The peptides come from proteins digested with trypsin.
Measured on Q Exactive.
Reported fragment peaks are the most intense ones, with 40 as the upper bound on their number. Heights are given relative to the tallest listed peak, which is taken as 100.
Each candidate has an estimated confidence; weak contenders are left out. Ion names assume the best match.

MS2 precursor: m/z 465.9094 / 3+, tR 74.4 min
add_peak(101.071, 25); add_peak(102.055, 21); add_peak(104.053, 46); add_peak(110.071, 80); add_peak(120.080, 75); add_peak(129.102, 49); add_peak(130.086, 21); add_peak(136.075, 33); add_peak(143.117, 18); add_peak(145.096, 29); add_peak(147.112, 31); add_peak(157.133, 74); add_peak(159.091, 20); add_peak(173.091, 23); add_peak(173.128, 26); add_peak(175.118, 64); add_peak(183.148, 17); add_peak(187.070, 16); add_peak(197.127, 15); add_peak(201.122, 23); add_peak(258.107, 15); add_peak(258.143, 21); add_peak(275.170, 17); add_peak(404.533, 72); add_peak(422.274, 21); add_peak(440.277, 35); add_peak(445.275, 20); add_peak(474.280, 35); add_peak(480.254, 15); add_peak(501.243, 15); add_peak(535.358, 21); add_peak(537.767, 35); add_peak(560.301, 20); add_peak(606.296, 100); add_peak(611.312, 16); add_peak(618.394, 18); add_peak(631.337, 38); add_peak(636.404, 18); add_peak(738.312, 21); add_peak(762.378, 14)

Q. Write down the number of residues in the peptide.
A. The peptide has 11 residues.

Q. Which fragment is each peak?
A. 175.118: y1 +R, 474.280: y3 +WL, 480.254: y7^2, 537.767: y8^2 +D, 606.296: y9^2 +H, 404.533: y9^3, 157.133: a2, 110.071: H immonium, 159.091: W immonium

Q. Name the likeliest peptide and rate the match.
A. AIHDRDVDWLR
Match confidence: 99%
Runners-up: none found